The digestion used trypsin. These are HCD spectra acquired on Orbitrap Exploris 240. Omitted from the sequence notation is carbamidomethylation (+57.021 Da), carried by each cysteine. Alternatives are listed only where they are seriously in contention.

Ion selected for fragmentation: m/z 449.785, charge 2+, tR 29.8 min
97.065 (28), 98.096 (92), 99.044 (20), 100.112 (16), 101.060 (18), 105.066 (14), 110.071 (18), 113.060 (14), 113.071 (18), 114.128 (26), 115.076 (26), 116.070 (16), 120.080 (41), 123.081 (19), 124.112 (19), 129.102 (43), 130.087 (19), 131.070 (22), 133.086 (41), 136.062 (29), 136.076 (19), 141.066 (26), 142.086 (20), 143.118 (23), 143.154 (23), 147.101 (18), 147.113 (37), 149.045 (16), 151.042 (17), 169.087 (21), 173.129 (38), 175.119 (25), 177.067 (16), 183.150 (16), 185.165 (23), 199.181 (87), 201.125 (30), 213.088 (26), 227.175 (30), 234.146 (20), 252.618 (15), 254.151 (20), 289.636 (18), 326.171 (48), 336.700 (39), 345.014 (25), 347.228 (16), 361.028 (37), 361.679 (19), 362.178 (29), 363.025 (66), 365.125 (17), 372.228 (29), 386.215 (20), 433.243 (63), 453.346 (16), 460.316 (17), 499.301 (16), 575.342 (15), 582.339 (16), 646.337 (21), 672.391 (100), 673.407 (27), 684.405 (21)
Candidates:
* ILPDLLSK (confident)
PTMs: none | Chemical formula: C42H75N9O12 | Calculated monoisotopic mass: 897.5535 Da | Bonds covered: 6 of 7 | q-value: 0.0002 | Neutral mass: 897.555 Da
Fragment assignments: 147.113 y(1), 234.146 y(2), 347.228 y(3), 460.316 y(4), 575.342 y(5), 672.391 y(6), 336.700 y(6)^2, 227.175 b(2), 129.102 y(1)-H2O, 130.087 y(1)-NH3, 199.181 a(2), 326.171 int(LPD)